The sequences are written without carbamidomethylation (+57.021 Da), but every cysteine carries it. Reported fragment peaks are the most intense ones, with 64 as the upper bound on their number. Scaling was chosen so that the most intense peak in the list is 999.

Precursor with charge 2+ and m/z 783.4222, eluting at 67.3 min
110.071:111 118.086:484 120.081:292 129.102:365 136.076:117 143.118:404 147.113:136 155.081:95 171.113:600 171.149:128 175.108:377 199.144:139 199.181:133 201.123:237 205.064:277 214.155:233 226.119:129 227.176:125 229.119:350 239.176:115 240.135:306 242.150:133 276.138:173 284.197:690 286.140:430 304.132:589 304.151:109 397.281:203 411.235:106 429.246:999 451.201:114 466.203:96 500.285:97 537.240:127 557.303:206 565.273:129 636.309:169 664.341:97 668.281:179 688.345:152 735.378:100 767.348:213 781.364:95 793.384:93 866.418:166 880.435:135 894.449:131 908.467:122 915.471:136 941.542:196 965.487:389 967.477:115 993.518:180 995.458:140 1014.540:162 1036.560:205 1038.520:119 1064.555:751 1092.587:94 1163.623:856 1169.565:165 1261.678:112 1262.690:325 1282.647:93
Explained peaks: 118.086 (y1), 175.108 (y2), 304.151 (y3), 967.477 (y10), 1038.520 (y11), 1169.565 (y12), 1282.647 (y13), 171.113 (b2), 284.197 (b3), 397.281 (b4), 908.467 (b9), 965.487 (b10), 1064.555 (b11), 1163.623 (b12), 1262.690 (b13), 286.140 (y3-H2O), 143.118 (a2), 1036.560 (a11), 171.149 (int(VV-CO)), 199.144 (int(VV)), 199.181 (int(LL-CO)), 201.123 (int(VE-CO)), 227.176 (int(LL)), 229.119 (int(VE)), 110.071 (imm(H))
Rank 1: AVLLMAGDHGVVVEGV (prob. 0.99)
Molecular formula: C69H116N18O21S
Calculated mass: 1564.8283 Da
Mass error: +1.0 ppm
Intensity explained: 51%
Cleavages seen: 12 of 15
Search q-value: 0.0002
From protein: Nicotinate-nucleotide--dimethylbenzimidazole phosphoribosyltransferase (cobT, A0A857DIK5)
Precursor neutral mass: 1564.830 Da
Termini: one end was not made by the enzyme
Order not fixed by the main ion series: A1-V2, G7-H9

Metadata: Species: Dehalobacter restrictus. Proteolytic enzyme: trypsin. Acquisition details: instrument Orbitrap Exploris 480, fragmentation HCD.